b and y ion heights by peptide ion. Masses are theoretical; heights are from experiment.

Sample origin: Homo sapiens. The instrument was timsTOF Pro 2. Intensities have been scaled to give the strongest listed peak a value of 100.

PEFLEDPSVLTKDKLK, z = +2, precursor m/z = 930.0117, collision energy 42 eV
374.171|70[b3] 388.292|74[y3] 487.255|24[b4] 616.298|60[b5] 631.414|58[y5] 731.325|100[b6] 845.545|51[y7] 1128.699|56[y10] 1228.610|29[b11] 1243.726|13[y11]
1356.705|29[b12]

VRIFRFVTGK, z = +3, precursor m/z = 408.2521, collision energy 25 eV
256.177|55[b2] 305.182|20[y3] 336.719|100[b5++] 404.250|67[y4] 410.253|64[b6++] 459.787|75[b7++] 484.290|59[y8++] 510.311|53[b8++] 516.329|14[b4] 538.822|65[b9++]
551.319|42[y5]

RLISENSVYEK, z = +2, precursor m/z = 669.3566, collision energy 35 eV
276.155|78[y2] 383.277|100[b3] 439.219|87[y3] 538.287|79[y4] 599.351|62[b5] 713.394|57[b6] 800.426|84[b7] 899.495|40[b8] 1062.558|63[b9] 1181.605|55[y10]
1191.600|59[b10]

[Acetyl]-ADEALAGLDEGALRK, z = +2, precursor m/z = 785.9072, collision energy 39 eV
358.124|18[b3] 429.162|100[b4] 487.335|14[y4] 542.246|78[b5] 544.357|14[y5] 613.283|69[b6] 670.304|24[b7] 673.399|36[y6] 783.388|26[b8] 788.426|42[y7]
898.415|36[b9] 901.510|38[y8] 958.532|29[y9] 1029.569|33[y10] 1142.653|29[y11] 1155.516|22[b12] 1213.690|30[y12] 1342.733|12[y13]

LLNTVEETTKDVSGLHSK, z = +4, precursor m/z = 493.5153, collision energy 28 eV
371.204|27[y3] 484.288|20[y4] 586.817|46[y11++] 628.341|49[y6] 651.338|54[y12++] 715.860|32[y13++] 715.872|65[b13++] 727.410|46[y7] 765.394|100[y14++] 815.918|40[y15++]
842.437|34[y8] 1071.579|42[y10] 1172.627|16[y11]

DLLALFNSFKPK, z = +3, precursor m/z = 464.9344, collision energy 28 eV
342.202|55[b3] 490.782|100[y8++] 519.329|60[y4] 526.300|98[y9++] 606.361|67[y5] 720.404|88[y6] 867.472|67[y7] 980.556|54[y8] 1051.594|75[y9]